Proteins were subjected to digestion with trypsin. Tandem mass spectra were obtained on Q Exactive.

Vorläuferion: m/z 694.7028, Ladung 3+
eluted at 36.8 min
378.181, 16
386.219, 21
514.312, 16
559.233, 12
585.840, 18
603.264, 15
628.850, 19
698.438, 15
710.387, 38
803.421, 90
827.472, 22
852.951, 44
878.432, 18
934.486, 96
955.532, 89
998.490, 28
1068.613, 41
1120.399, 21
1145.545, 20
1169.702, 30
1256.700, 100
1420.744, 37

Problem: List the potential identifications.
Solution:
  TIYVDAYSTIQEAIKNPR, probability 0.99

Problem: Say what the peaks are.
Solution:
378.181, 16 unknown
386.219, 21 y3+
514.312, 16 y4+
559.233, 12 unknown
585.840, 18 unknown
603.264, 15 unknown
628.850, 19 y11++
698.438, 15 y6+
710.387, 38 y12++
803.421, 90 y14++
827.472, 22 y7+
852.951, 44 y15++
878.432, 18 unknown
934.486, 96 y16++
955.532, 89 y8+
998.490, 28 unknown
1068.613, 41 y9+
1120.399, 21 unknown
1145.545, 20 unknown
1169.702, 30 unknown
1256.700, 100 y11+
1420.744, 37 unknown

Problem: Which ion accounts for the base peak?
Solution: m/z: 1256.700 | Ion: y11+ | Description: the last 11 residues (STIQEAIKNPR), charge 1+

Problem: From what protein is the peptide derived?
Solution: GDSL esterase/lipase At5g45950 (At5g45950, Q9FJ41), residues 275 to 292 (other genes whose proteins hold it: 3).